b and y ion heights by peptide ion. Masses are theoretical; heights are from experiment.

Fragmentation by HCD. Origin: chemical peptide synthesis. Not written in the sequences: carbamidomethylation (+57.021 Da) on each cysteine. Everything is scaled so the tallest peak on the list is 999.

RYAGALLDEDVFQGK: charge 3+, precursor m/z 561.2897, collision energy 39
632.352(999) [b6]
519.267(826) [b5]
147.113(552) [y1]
479.261(323) [y4]
693.357(318) [y6]
204.134(273) [y2]
240.134(194) [y4++]
937.426(168) [y8]
860.462(162) [b8]
332.193(160) [y3]
448.230(132) [b4]
578.330(128) [y5]
1104.532(104) [b10]
320.172(77) [b2]

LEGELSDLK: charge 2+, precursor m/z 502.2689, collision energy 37
761.404(999) [y7]
260.197(916) [y2]
462.256(529) [y4]
243.134(509) [b2]
575.340(398) [y5]
890.447(395) [y8]
147.113(359) [y1]
300.155(335) [b3]
375.224(294) [y3]
704.383(66) [y6]
429.198(40) [b4]
542.282(6) [b5]

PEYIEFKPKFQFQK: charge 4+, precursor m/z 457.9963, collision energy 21
399.897(999) [y9+++]
461.761(751) [y7++]
534.961(519) [y12+++]
632.293(311) [b5]
663.864(241) [y10++]
227.103(196) [b2]
454.232(189) [b7++]
577.975(189) [y13+++]
599.343(164) [y9++]
561.624(148) [b13+++]
720.406(148) [y11++]
147.113(141) [y1]
390.166(130) [b3]
503.250(128) [b4]
525.808(114) [y8++]
779.361(66) [b6]
480.606(62) [y11+++]
349.187(57) [y5++]
566.805(55) [b9++]
518.938(44) [b12+++]

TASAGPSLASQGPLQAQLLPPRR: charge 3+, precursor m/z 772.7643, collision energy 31
965.055(999) [y18++]
993.566(987) [y19++]
816.471(792) [y15++]
1072.600(553) [y21++]
780.952(528) [y14++]
1029.084(332) [y20++]
173.092(320) [b2]
873.013(263) [y16++]
673.407(240) [y12++]
916.529(220) [y17++]
260.124(141) [b3]
737.436(106) [y13++]
175.119(98) [y1]
263.166(76) [y4++]
525.326(65) [y4]
388.183(48) [b5]
1108.119(26) [y22++]
331.161(22) [b4]
685.352(20) [b8]
319.708(14) [y5++]
638.410(11) [y5]

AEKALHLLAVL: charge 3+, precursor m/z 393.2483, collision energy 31
132.102(999) [y1]
650.362(827) [b6]
325.685(813) [b6++]
382.227(606) [b7++]
201.087(316) [b2]
763.446(303) [b7]
438.769(182) [b8++]
425.281(160) [y8++]
474.287(133) [b9++]
947.567(108) [b9]
876.530(59) [b8]
400.219(52) [b4]
513.303(41) [b5]

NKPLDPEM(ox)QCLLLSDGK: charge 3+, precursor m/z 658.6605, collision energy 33
406.193(999) [y4]
519.277(870) [y5]
632.361(744) [y6]
204.134(692) [y2]
568.309(687) [b5]
745.445(567) [y7]
243.145(500) [b2]
905.476(412) [y8]
319.161(349) [y3]
794.404(295) [b7]
147.113(263) [y1]
703.836(250) [y12++]
1033.535(234) [y9]
615.268(128) [b10++]
941.440(123) [b8]
866.418(118) [y15++]
1180.570(91) [y10]
453.282(88) [b4]
471.223(84) [b8++]
590.789(81) [y10++]
1406.665(78) [y12]
535.253(76) [b9++]
333.184(64) [b6++]
665.362(62) [b6]
373.226(52) [y7++]
1069.498(51) [b9]
340.198(25) [b3]
728.352(24) [b12++]
1309.613(22) [y11]